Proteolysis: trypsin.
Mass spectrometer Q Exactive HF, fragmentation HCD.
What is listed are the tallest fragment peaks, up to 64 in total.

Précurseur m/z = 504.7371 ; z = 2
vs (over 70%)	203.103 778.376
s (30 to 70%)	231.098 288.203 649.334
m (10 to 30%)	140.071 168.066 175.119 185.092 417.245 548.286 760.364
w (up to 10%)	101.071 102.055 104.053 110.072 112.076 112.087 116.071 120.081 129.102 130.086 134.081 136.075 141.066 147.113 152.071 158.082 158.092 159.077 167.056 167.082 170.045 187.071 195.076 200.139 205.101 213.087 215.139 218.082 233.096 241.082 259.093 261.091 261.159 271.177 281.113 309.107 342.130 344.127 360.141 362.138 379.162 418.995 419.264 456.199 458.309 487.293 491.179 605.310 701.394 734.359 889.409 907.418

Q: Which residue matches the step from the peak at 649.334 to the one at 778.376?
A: Gap: 129.042 | Match: glutamate (E) | Residue mass: 129.043

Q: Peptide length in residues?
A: Residues: 8.

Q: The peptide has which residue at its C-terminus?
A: It is arginine (R).

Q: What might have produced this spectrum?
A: TEETMEIR
Assignment confidence: confident, 99%
Not ruled out: n/a

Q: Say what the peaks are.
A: 203.103 a2+, 778.376 y6+, 231.098 b2+, 649.334 y5+, 288.203 y2+, 175.119 y1+, 548.286 y4+, 417.245 y3+, 760.364 y6-H2O+, 102.055 imm. E, 213.087 b2-H2O+, 907.418 y7+, 342.130 b3-H2O+, 104.053 imm. M, 271.177 y2-NH3+, 261.091 int. ME, 889.409 y7-H2O+, 158.092 y1-NH3+, 360.141 b3+, 362.138 int. ETM, 241.082 int. EE-H2O, 344.127 int. ETM-H2O, 259.093 int. EE, 205.101 int. TM-CO, 233.096 int. TM, 112.087 imm. R-NH3, 491.179 int. EETM